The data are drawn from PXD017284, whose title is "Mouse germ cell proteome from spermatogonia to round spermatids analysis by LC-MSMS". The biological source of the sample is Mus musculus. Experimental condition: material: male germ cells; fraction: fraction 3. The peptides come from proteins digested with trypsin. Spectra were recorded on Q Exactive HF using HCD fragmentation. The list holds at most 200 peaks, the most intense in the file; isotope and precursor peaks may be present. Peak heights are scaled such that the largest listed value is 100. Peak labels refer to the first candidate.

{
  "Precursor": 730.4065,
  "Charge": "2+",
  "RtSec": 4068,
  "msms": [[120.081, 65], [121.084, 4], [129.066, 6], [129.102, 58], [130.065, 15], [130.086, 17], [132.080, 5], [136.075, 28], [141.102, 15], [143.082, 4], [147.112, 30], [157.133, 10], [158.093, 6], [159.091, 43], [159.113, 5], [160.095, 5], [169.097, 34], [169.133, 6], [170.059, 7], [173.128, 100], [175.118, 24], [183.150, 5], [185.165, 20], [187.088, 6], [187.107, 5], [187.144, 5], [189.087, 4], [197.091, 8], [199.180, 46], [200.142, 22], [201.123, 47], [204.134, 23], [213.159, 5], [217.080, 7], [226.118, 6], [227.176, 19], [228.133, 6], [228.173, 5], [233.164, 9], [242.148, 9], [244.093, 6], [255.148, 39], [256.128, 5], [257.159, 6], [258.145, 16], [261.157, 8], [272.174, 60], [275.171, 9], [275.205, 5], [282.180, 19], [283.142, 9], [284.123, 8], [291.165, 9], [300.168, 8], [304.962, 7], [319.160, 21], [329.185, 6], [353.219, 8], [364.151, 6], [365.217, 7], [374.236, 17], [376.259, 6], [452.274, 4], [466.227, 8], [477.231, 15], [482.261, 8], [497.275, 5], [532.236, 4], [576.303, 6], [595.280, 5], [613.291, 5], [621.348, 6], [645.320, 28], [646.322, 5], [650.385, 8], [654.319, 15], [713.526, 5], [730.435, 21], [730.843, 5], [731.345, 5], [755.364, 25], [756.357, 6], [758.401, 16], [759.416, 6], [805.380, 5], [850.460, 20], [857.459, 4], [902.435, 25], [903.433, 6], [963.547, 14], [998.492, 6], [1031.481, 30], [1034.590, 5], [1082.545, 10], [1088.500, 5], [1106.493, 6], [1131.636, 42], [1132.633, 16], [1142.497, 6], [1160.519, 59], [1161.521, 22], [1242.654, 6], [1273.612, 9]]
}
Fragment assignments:
- 129.102: y1-H2O
- 130.086: y1-NH3
- 136.075: imm. Y
- 147.112: y1
- 173.128: a2
- 201.123: b2
- 257.159: y2-H2O
- 258.145: y2-NH3
- 275.171: y2
- 282.180: internal PAI
- 329.185: b3
- 353.219: internal PAIA
- 364.151: internal AEY
- 374.236: y3
- 477.231: internal IAEY
- 482.261: internal PAIAE
- 497.275: b5
- 621.348: y11-H2O²⁺
- 645.320: internal PAIAEY
- 646.322: internal PAIAEY iso1
- 650.385: y5
- 850.460: y7
- 963.547: y8
- 1034.590: y9
- 1131.636: y10
- 1132.633: y10 iso1
- 1242.654: y11-NH3
Leading candidate: SLQPAIAEYIVQK
Confidence: high
Modified residues: none
Chemical formula: C67H110N16O20
Calculated mass: 1458.8082 Da
Cleavages seen: 9 of 12
Species: Mus musculus
Measured neutral mass: 1458.798 Da
Likely co-fragmented peptide: WLEEFTTQYSR/2 at m/z 730.34, with y1 175.118, b2 300.168, y5 654.319, y6 755.364, y7 902.435, y8 1031.481, y9 1160.519